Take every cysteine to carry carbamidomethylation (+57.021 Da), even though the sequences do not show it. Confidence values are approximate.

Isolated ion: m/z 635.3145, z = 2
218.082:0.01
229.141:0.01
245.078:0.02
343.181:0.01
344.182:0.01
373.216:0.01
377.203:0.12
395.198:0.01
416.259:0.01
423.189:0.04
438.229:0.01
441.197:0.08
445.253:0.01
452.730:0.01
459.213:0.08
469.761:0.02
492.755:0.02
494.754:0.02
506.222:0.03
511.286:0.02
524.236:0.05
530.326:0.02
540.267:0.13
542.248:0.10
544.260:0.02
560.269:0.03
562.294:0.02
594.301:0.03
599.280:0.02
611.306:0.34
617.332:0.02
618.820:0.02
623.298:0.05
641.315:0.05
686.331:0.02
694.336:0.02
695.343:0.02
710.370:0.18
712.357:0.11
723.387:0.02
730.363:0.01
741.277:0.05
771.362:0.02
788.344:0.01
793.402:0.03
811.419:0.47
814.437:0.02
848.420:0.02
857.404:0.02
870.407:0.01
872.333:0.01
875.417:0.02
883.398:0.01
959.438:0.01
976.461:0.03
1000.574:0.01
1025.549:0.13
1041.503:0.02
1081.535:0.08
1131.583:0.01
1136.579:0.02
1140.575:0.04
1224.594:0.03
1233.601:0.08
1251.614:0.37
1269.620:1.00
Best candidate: EDK[hydroxyisobutyryl]TVAYTEK [high, 90%]
Precursor error: +0.7 ppm
Matched intensity: 67%
Bonds covered: 7 of 9
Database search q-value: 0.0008
Source protein: Protein disulfide-isomerase A3 (Pdia3, P27773)
Position in protein: 216-225
Observed mass: 1268.614 Da
Fragment assignments:
377.203,y3
540.267,y4
611.306,y5
710.370,y6
811.419,y7
1025.549,y8
1140.575,y9
245.078,b2
459.213,b3
730.363,b6
793.402,y7-H2O
441.197,b3-H2O
542.248,b4-H2O
641.315,b5-H2O
712.357,b6-H2O
875.417,b7-H2O
976.461,b8-H2O
1269.620,parent

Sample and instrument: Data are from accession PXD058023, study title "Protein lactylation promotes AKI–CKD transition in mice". The biological source of the sample is Mus musculus. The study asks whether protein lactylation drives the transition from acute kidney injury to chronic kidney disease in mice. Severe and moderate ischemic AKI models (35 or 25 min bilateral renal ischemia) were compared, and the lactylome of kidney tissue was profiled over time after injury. Conditions of this sample: material: kidney. Proteins were digested with trypsin. Run on timsTOF Pro. These are deconvoluted peaks, so an ion of higher charge, the precursor included, can appear at its 1+ m/z.